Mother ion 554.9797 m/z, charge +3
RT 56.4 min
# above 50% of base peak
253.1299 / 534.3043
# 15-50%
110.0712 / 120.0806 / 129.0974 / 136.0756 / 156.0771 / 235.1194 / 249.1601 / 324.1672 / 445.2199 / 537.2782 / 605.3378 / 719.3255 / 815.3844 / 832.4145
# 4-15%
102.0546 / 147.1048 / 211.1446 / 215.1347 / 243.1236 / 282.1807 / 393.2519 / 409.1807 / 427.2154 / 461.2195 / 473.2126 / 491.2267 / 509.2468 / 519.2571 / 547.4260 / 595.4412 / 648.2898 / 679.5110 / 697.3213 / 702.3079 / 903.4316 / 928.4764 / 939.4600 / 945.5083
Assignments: 156.0771 y1, 253.1299 y2, 324.1672 y3, 534.3043 y5, 605.3378 y6, 648.2898 b5, 719.3255 b6, 832.4145 b7, 945.5083 b8, 235.1194 y2-H2O, 702.3079 b6-NH3, 815.3844 b7-NH3, 928.4764 b8-NH3, 249.1601 a2, 211.1446 internal-PI, 282.1807 internal-LAP, 102.0546 Imm-E, 110.0712 Imm-H, 136.0756 Imm-Y
Proposed peptides:
1) YIENQALLLAPIAPH | firm, 99%
Modifications: none | Theoretical neutral mass: 1661.9141 Da | Precursor mass error: +1.9 ppm | Explained intensity: 66% | Bonds covered: 9 of 14 | Cleavage: one end was not made by the enzyme | Order not shown by the fragments: Y1-Q5, P11-I12

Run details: For digestion, trypsin was used.